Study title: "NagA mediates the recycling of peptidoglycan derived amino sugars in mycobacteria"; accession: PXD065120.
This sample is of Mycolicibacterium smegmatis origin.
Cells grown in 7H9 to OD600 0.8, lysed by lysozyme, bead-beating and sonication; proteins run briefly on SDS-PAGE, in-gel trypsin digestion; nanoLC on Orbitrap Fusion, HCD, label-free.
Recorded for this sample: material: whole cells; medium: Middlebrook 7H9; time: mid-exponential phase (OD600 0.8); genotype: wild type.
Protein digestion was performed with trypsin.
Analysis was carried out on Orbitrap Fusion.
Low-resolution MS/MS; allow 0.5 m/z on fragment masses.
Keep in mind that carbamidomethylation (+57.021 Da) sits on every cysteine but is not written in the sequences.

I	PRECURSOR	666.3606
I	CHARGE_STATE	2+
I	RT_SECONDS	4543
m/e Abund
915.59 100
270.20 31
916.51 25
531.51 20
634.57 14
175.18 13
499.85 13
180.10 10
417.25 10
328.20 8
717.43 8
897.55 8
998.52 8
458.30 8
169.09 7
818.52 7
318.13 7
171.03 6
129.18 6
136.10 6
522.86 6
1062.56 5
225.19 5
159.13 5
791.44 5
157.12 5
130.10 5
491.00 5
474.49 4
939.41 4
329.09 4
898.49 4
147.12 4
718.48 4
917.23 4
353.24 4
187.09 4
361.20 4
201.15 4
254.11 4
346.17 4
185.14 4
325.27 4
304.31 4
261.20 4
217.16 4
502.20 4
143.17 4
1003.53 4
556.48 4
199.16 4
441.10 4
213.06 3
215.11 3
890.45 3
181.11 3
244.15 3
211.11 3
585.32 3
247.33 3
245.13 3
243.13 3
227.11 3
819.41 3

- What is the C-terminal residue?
  The residue is arginine (R).

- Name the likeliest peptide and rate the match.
    VGLM[Oxidation]PTWGLSVR, probability 99%

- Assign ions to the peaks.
  129.18 -> a2, 159.13 -> W immonium, 175.18 -> y1, 270.20 -> b3, 361.20 -> y3, 417.25 -> b4, 458.30 -> y8++, 474.49 -> y4, 531.51 -> y5, 717.43 -> y6, 718.48 -> y6 M+1, 818.52 -> y7, 819.41 -> y7 M+1, 897.55 -> y8-H2O, 915.59 -> y8, 916.51 -> y8 M+1, 1062.56 -> y9

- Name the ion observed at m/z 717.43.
  The annotation at m/z 717.43 is y6, which stands for the last 6 residues (WGLSVR), charge 1+.